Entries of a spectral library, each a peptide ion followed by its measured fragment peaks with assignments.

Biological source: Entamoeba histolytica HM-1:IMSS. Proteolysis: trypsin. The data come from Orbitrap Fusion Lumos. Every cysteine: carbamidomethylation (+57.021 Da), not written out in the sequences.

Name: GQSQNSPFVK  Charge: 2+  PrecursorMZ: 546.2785
> 120.081, 92 (imm(F))
> 129.066, 307
> 129.102, 740 (y(1)-H2O)
> 130.086, 324 (y(1)-NH3)
> 136.076, 156
> 141.066, 197
> 147.113, 646 (y(1))
> 152.034, 203
> 158.093, 86 (a(2))
> 169.061, 670 (b(2)-NH3)
> 175.119, 300
> 181.061, 57
> 185.165, 126
> 186.087, 751 (b(2))
> 199.072, 70
> 201.124, 80
> 204.134, 60
> 216.098, 157 (int. QS)
> 217.134, 56 (int. PF-CO)
> 226.155, 56
> 230.150, 94
> 238.083, 93
> 244.166, 404
> 244.213, 347
> 245.129, 142 (int. PF)
> 246.156, 112
> 246.181, 221 (y(2))
> 248.161, 196
> 255.110, 80 (b(3)-H2O)
> 256.093, 77 (b(3)-NH3)
> 258.673, 65
> 273.119, 135 (b(3))
> 275.208, 85
> 300.203, 88
> 303.214, 54
> 330.141, 69 (int. SQN)
> 332.161, 76 (int. SPF)
> 344.197, 75 (int. PFV)
> 393.250, 79 (y(3))
> 399.162, 65
> 436.713, 63
> 490.303, 648 (y(4))
> 508.763, 97 (y(9)-H2O++)
> 514.311, 119
> 520.246, 93
> 528.759, 80
> 536.761, 87
> 577.334, 307 (y(5))
> 588.373, 87
> 632.332, 54
> 691.377, 522 (y(6))
> 731.375, 112
> 760.362, 67
> 786.436, 78
> 801.427, 62 (y(7)-H2O)
> 802.410, 196 (y(7)-NH3)
> 819.432, 190 (y(7))
> 844.455, 55
> 850.430, 109
> 879.390, 73
> 888.453, 71 (y(8)-H2O)
> 889.443, 82 (y(8)-NH3)
> 906.466, 1000 (y(8))
> 963.522, 66
Posterior probability: 99%

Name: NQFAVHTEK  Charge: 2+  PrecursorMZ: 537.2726
> 115.050, 168
> 120.081, 260 (imm(F))
> 129.102, 222 (y(1)-H2O)
> 130.086, 107 (y(1)-NH3)
> 132.077, 980
> 147.113, 260 (y(1))
> 149.045, 218
> 167.055, 221
> 181.061, 60
> 184.072, 123
> 198.087, 65
> 209.055, 202
> 215.114, 64 (a(2))
> 223.064, 60
> 226.082, 528 (b(2)-NH3)
> 237.135, 61 (int. VH)
> 239.095, 64
> 239.114, 126 (int. HT)
> 243.109, 668 (b(2))
> 258.145, 77 (y(2)-H2O)
> 276.155, 94 (y(2))
> 281.051, 227
> 299.062, 656
> 301.058, 147
> 308.172, 105 (int. AVH)
> 328.130, 74
> 344.976, 73
> 345.976, 80
> 356.123, 88
> 359.030, 85
> 360.029, 128
> 373.151, 68 (b(3)-NH3)
> 377.203, 275 (y(3))
> 390.178, 164 (b(3))
> 415.037, 135
> 416.037, 401
> 416.222, 62 (y(7)++)
> 417.034, 141
> 427.245, 68
> 455.241, 131 (int. FAVH)
> 471.246, 162 (y(8)-H2O++)
> 471.738, 181 (y(8)-NH3++)
> 485.243, 58
> 490.730, 84
> 496.252, 184 (y(4)-H2O)
> 499.241, 54
> 504.109, 64
> 511.242, 81
> 511.736, 57
> 514.262, 510 (y(4))
> 519.753, 196
> 556.286, 113
> 567.277, 62
> 613.330, 289 (y(5))
> 666.358, 103 (y(6)-H2O)
> 667.320, 59
> 684.367, 561 (y(6))
> 685.382, 157
> 694.353, 91
> 813.427, 146 (y(7)-H2O)
> 831.435, 1000 (y(7))
> 841.417, 77
> 942.466, 75 (y(8)-NH3)
> 969.474, 123
Posterior probability: 99%